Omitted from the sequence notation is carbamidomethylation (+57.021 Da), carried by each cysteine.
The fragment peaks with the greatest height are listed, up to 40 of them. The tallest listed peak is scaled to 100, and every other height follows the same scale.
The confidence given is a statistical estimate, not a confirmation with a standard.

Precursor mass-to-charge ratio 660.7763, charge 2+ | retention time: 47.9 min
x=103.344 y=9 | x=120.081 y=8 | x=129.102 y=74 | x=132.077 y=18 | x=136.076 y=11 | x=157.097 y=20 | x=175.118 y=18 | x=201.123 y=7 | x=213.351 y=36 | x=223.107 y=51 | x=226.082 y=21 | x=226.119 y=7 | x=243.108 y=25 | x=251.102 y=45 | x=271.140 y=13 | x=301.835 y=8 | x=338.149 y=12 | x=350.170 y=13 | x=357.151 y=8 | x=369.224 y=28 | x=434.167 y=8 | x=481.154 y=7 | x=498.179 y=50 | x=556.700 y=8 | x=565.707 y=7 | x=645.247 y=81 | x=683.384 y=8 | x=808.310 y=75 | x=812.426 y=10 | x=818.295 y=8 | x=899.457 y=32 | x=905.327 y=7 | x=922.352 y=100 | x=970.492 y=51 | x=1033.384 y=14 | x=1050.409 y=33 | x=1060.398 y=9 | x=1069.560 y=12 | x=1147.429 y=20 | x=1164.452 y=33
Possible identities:
  GVNQNYFCM[+31.9898]R - 0.90
Mods: dioxidation on M9
Formula: C54H81N17O18S2
Theoretical neutral mass: 1319.5387 Da
Backbone bonds with an ion: 8 of 9
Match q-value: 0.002
Source protein: Hemicentin-1 (HMCN1, A0A2B4SKM3)
Protein positions: 155-164
Neutral mass: 1319.538 Da
Fragment annotation:
120.08	Imm-F
129.10	a2
136.08	Imm-Y
157.10	b2
175.12	y1
243.11	internal NQ
271.14	b3
338.15	y2
357.15	internal NQN
481.15	y3-NH3
498.18	y3
645.25	y4
808.31	y5
905.33	y6-NH3
922.35	y6
1033.38	y7-NH3
1050.41	y7
1147.43	y8-NH3
1164.45	y8

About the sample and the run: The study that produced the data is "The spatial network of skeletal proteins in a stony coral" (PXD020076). This sample is of Stylophora pistillata origin. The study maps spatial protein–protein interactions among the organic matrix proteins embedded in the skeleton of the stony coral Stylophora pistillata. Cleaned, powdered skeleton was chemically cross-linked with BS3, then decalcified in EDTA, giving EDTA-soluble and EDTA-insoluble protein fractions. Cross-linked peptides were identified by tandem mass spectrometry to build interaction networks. The proteins underwent trypsin digestion. Measurements were performed with Q Exactive HF as the instrument.